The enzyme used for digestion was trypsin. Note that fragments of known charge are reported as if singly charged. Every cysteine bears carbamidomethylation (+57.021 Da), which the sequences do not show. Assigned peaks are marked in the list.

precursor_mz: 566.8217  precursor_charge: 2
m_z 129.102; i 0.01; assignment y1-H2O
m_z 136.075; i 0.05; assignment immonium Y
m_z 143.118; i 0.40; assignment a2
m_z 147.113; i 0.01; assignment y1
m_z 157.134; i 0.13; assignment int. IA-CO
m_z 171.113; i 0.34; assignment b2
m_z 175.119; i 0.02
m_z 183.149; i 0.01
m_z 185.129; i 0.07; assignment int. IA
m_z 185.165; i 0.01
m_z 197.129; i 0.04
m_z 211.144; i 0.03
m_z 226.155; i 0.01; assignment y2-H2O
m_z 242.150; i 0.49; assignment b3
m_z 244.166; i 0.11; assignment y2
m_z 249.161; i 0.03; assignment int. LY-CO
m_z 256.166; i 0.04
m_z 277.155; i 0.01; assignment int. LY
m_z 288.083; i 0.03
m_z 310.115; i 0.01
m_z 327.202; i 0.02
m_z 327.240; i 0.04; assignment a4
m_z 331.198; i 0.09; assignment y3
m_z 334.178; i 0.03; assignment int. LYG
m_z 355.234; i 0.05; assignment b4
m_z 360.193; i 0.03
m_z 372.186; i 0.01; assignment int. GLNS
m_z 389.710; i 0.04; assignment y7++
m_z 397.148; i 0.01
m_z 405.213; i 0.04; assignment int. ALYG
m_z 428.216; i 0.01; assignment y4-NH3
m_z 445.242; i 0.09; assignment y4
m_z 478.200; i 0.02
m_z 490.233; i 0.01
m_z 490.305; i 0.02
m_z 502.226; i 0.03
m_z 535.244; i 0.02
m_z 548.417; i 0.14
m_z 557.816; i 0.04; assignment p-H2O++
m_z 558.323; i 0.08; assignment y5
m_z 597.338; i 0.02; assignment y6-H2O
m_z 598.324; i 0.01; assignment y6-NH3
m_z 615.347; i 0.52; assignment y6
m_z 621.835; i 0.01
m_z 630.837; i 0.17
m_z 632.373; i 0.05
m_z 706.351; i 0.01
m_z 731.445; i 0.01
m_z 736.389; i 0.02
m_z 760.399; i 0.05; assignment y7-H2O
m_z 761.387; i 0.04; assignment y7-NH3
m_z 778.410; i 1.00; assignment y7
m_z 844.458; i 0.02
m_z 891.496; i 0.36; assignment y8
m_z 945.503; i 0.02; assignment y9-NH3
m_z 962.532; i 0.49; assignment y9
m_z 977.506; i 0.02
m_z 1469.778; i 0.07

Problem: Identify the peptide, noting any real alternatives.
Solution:
1. GIALYGLNSPK | 0.99

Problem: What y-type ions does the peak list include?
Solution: y1, y2, y3, y4, y5, y6, y7, y8 and y9.